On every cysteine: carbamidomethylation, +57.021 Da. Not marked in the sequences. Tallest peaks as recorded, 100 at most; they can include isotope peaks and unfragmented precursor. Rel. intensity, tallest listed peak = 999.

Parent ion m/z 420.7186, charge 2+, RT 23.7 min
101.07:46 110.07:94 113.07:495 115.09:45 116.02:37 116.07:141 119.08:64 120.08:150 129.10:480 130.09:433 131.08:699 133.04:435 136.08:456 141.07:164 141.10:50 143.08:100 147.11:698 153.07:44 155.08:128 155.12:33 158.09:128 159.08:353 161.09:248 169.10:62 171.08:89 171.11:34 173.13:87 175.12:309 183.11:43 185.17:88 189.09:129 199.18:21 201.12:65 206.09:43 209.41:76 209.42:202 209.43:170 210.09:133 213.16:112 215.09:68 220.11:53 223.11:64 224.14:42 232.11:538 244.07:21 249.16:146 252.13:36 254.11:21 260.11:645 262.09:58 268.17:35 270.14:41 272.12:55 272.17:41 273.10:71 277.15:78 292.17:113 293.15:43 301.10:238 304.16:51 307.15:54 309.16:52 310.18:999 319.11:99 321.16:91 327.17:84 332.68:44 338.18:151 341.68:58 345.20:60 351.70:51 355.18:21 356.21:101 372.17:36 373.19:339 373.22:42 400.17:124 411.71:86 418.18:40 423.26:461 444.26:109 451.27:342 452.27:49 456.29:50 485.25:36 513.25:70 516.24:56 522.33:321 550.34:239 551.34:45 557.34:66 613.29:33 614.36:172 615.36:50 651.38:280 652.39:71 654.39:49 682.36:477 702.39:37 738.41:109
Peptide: GTCVIYK
Probability correct: 0.95
Modified residues: only the fixed ones | Formula: C37H61N9O11S | Backbone bonds with an ion: 5 of 6 | Neutral mass: 839.423 Da
Marked peaks: 129.10 is y1-H2O, 130.09 is y1-NH3, 131.08 is a2, 133.04 is C(cam) immonium, 136.08 is Y immonium, 141.07 is b2-H2O, 147.11 is y1, 159.08 is b2, 292.17 is y2-H2O, 293.15 is y2-NH3, 301.10 is b3-H2O, 310.18 is y2, 319.11 is b3, 341.68 is y5^2, 373.19 is CVI internal, 400.17 is b4-H2O, 411.71 is precursor-H2O^2, 418.18 is b4, 423.26 is y3, 513.25 is b5-H2O, 522.33 is y4, 682.36 is y5

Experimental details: The biological material was derived from Macrostomum lignano. Footprint, tail tissue or PNA pull-down proteins reduced (DTT), alkylated (iodoacetamide), digested with trypsin, chymotrypsin, V8, LysC or LysN, ZipTip C18 cleanup; nano-HPLC C18 column coupled to Q Exactive. Experimental condition: strain: DV1; material: tail tissue; extract: deglycosylated. Peptides were produced with trypsin as the protease. Run on Q Exactive, fragmented with HCD.